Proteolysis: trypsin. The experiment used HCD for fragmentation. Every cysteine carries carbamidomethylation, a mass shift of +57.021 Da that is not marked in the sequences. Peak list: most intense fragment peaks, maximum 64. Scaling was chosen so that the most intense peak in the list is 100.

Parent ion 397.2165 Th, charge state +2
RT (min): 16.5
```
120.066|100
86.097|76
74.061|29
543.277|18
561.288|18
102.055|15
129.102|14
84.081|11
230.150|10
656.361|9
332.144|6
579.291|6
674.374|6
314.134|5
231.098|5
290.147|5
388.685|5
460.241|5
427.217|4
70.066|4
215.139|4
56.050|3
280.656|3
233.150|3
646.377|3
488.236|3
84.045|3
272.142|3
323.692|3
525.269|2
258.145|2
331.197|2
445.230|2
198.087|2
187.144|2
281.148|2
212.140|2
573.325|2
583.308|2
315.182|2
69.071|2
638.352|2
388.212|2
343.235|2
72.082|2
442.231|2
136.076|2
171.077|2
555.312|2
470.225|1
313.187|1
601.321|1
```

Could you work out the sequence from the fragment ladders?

Precursor at m/z 397.2165 and 2+, hence neutral mass 792.418 Da.

Reading the b ions from the N-terminus, with a proton (1.007) as the start:
b2 230.150: +229.143 = a gap (could be K + T, in either order)
b3 331.197: +101.047 = T
b4 460.241: +129.044 = E
b5 561.288: +101.047 = T
b6 674.374: +113.086 = L/I
How far from the last b ion to MH+ minus water? 101.04 = T

Partial sequence: [229.143 Da]TETLT. Read L as L or I.

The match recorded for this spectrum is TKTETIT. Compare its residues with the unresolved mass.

229.143 Da is TK, whose residues add up to 229.143.
Total: 792.423 Da calculated, 792.418 Da from the precursor.

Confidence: 0.98
Peaks accounted for:
* 120.066 = y1+
* 86.097 = imm(L/I)
* 74.061 = a1+
* 543.277 = b5-H2O+
* 561.288 = b5+
* 102.055 = y1-H2O+
* 84.081 = imm(K-NH3)
* 230.150 = b2+
* 656.361 = b6-H2O+
* 332.144 = internal TET
* 674.374 = b6+
* 314.134 = internal TET-H2O
* 231.098 = internal TE
* 460.241 = b4+
* 215.139 = y2-H2O+
* 233.150 = y2+
* 646.377 = a6+
* 84.045 = imm(E-H2O)
* 272.142 = b5-H2O++
* 331.197 = b3+
* 445.230 = y4-H2O+
* 281.148 = b5++
* 212.140 = b2-H2O+
* 388.212 = precursor-H2O++
* 442.231 = b4-H2O+
* 313.187 = b3-H2O+